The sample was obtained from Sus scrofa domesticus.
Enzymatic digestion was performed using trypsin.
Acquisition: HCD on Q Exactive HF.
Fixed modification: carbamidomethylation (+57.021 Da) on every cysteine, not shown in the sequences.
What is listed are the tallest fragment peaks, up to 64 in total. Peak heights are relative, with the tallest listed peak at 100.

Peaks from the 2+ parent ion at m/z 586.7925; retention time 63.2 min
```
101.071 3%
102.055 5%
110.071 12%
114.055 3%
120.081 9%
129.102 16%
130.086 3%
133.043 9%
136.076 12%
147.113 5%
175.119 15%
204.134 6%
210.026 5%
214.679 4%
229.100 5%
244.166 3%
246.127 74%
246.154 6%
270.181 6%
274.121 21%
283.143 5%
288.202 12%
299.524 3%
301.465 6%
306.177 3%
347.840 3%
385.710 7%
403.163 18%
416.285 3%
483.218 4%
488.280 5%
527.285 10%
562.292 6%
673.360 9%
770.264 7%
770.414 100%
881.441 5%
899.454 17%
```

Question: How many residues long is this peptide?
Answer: 11 residues in total.

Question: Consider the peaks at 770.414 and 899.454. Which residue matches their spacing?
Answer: The spacing comes out at 129.040. That corresponds to glutamate (E), residue mass 129.043.

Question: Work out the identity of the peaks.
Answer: E immonium at 102.055, a1 at 133.043, y1 at 175.119, a2 at 246.127, b2 at 274.121, y2 at 288.202, y8 2+ at 385.710, b3 at 403.163, internal PGGAAE at 483.218, y4 at 488.280, y7 at 673.360, y8 at 770.414, y9-H2O at 881.441, y9 at 899.454

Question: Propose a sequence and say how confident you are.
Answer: CLEPGGAAELR 0.99

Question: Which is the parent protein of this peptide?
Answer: Aminopeptidase B (RNPEP, A0A4X1SEH6), residues 65 to 75; the same sequence is also encoded elsewhere (other genes: 1).